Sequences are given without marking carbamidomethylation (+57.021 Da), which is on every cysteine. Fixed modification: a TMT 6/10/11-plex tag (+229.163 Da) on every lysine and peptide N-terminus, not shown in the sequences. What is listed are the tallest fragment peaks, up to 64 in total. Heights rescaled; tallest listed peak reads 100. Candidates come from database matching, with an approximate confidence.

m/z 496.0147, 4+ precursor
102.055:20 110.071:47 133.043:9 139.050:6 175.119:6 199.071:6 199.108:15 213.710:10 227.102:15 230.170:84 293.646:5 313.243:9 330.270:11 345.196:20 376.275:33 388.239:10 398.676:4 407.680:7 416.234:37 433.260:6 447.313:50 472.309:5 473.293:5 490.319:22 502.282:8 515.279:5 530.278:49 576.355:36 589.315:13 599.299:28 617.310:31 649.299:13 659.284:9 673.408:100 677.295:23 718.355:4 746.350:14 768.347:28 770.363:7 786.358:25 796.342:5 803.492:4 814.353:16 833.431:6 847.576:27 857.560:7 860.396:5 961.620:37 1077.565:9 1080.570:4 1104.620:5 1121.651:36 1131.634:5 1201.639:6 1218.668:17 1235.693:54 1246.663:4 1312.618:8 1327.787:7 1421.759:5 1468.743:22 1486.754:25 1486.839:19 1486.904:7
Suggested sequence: DANSENCNKNK
Chance of being right: 99%
Chemical formula: C72[13C]12H140N21[15N]3O28S | Error: -0.3 ppm | Bonds covered: 10 of 10
Fragment ions: 102.055 imm E | 133.043 imm C(cam) | 230.170 intact tag | 345.196 b1 | 376.275 y1 | 388.239 a2 | 416.234 b2 | 472.309 y2-H2O | 473.293 y2-NH3 | 490.319 y2 | 502.282 a3 | 530.278 b3 | 589.315 a4 | 599.299 b4-H2O | 617.310 b4 | 718.355 a5 | 746.350 b5 | 847.576 y3 | 860.396 b6 | 961.620 y4 | 1104.620 y5-NH3 | 1121.651 y5 | 1218.668 y6-NH3 | 1235.693 y6

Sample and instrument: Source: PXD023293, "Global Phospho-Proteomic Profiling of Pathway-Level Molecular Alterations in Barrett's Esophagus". Derived from Homo sapiens. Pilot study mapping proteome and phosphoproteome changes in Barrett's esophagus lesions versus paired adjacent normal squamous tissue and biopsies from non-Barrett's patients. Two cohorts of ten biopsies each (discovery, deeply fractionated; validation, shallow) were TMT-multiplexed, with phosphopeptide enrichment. Experimental condition: material: esophageal biopsy; multiplexed: Barrett's esophagus, paired adjacent normal and non-Barrett's control biopsies. Proteolysis was carried out with trypsin. Source instrument: Q Exactive HF-X. Fragments with a clear isotope pattern were recalculated as singly charged ions.